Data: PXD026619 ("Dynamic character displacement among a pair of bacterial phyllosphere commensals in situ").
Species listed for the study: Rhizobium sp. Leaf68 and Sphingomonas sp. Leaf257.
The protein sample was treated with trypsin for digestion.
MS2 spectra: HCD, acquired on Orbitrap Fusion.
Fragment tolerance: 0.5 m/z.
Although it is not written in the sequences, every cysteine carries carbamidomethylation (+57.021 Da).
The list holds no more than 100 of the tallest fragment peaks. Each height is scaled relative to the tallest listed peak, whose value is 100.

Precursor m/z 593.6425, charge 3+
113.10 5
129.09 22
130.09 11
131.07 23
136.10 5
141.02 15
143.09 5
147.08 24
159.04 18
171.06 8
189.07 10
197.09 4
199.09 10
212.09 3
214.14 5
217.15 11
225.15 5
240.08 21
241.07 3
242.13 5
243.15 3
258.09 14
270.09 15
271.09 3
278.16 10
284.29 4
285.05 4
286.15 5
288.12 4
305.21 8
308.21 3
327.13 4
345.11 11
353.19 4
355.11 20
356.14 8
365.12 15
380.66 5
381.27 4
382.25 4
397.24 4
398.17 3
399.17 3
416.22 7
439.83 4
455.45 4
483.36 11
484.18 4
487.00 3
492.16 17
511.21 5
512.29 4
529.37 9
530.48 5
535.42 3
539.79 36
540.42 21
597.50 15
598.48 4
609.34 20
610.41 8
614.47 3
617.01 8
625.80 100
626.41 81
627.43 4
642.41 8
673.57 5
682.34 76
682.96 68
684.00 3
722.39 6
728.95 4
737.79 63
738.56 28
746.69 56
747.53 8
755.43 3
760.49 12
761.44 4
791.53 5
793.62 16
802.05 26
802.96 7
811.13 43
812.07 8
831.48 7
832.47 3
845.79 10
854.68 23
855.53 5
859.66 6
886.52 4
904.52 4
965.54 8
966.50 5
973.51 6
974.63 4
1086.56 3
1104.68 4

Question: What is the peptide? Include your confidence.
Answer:
- ASEQLGDISRLPFSMK: 99%

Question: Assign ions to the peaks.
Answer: 129.09 (y1-H2O); 131.07 (a2); 141.02 (b2-H2O); 147.08 (y1); 159.04 (b2); 270.09 (b3-H2O); 278.16 (y2); 288.12 (b3); 305.21 (y5(2+)); 365.12 (y3); 416.22 (b4); 483.36 (y8(2+)); 511.21 (b5-H2O); 529.37 (b10(2+) or b5); 539.79 (y9(2+)); 597.50 (y10(2+)); 609.34 (y5); 610.41 (y5 13C); 625.80 (y11(2+)); 682.34 (y12(2+)); 722.39 (y6); 746.69 (y13(2+)); 802.05 (y14-H2O(2+)); 811.13 (y14(2+)); 854.68 (y15(2+)); 965.54 (y8); 966.50 (y8 13C)